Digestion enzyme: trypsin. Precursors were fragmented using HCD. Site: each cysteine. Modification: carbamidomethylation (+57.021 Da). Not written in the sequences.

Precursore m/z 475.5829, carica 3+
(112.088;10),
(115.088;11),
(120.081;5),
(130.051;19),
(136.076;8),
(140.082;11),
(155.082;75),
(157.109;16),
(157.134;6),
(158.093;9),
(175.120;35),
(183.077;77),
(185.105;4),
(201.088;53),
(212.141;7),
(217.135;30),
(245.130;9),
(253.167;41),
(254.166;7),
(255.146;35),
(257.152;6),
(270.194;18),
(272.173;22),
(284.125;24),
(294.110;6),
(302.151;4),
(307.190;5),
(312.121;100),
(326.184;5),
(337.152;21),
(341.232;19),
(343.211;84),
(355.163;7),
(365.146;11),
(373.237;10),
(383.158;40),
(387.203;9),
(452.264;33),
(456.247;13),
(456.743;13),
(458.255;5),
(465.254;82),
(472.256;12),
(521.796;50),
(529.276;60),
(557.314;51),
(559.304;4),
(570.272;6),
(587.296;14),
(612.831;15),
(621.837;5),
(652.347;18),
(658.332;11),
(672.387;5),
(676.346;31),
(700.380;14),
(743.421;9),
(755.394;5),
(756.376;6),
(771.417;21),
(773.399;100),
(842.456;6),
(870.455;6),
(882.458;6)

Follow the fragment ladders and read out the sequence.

A neutral mass of 1423.727 Da follows from the precursor at m/z 475.5829 with charge 3+.

y series from the C-terminal end, starting value H2O + H+ (19.018):
y1 175.120: +156.102 = R
y2 272.173: +97.053 = P
y3 343.211: +71.038 = A
y4 472.256: +129.045 = E
y5 529.276: +57.020 = G
y6 676.346: +147.070 = F
y7 773.399: +97.053 = P
Remainder from the last y ion to MH+: 651.34 = a gap of unknown composition

b series, read from the N-terminus, starting from a proton (1.007):
b ion 183.077: +182.070 = a gap of unknown composition
b ion 312.121: +129.044 = E
b ion 383.158: +71.037 = A
b ion 652.347: +269.189 = possibly L/I + R (order not shown)

Reading, N- to C-terminus: [gap 182.070]EA[gap 269.189]PFGEAPR (unresolved stretches are given as masses).

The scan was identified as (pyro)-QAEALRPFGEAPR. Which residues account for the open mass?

The gap of 182.070 is (pyro)-QA, calculated 182.069.
The gap of 269.189 is LR, calculated 269.185.
Calculated mass 1423.721 Da; observed 1423.727 Da.

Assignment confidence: 0.99
Peak labels:
112.09	Imm-R-NH3
120.08	Imm-F
155.08	a2+
157.11	y1-H2O+
158.09	y1-NH3+
175.12	y1+
183.08	b2+
201.09	AE internal
217.14	PF-CO internal
245.13	PF internal
255.15	y2-NH3+
270.19	LR internal
272.17	y2+
284.13	a3+
294.11	b3-H2O+
302.15	PFG internal
312.12	b3+
326.18	y3-NH3+
341.23	ALR internal
343.21	y3+
355.16	a4+
365.15	b4-H2O+
383.16	b4+
387.20	y7++
456.25	y8-H2O++
456.74	y8-NH3++
458.26	RPFG internal
465.25	y8++
472.26	y4+
521.80	y9++
529.28	y5+
557.31	y10++
612.83	y11-H2O++
621.84	y11++
652.35	b6+
658.33	y6-H2O+
676.35	y6+
755.39	y7-H2O+
756.38	y7-NH3+
773.40	y7+